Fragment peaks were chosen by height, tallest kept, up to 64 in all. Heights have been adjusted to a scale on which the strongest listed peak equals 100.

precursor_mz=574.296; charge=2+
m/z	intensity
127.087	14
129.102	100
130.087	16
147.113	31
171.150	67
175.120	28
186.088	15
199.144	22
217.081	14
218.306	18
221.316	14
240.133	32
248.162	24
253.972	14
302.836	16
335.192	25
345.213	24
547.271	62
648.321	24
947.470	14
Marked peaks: [(147.113, "y1 +K"), (248.162, "y2 +T"), (335.192, "y3 +S"), (547.271, "y5 +PD"), (648.321, "y6 +T"), (129.102, "y1-H2O"), (130.087, "y1-NH3"), (240.133, "b2-H2O")]
Shortlist:
1. KEEITPDSTK [0.99]
Modified residues: none; Calculated monoisotopic mass: 1146.5768 Da; Cleavages seen: 5 of 9; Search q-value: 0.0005; Measured neutral mass: 1146.577 Da; Peptide ends: one end was not made by the enzyme; Order not shown by the fragments: K1-I4, P6-D7

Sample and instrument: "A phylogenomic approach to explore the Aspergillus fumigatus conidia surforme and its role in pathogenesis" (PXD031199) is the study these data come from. Trypsin shaving of the conidial surface of four Aspergillus species (A. fumigatus, A. fischeri, A. oerlinghausenensis, A. lentulus) in resting and swollen (4 h germinated) conidia. The aim is to find surface proteins unique to A. fumigatus. Three biological replicates per species. Conditions of this sample: material: conidial surface peptides (trypsin shaving); medium: potato dextrose agar. Protein digestion was performed with trypsin. Data acquired on Q Exactive HF.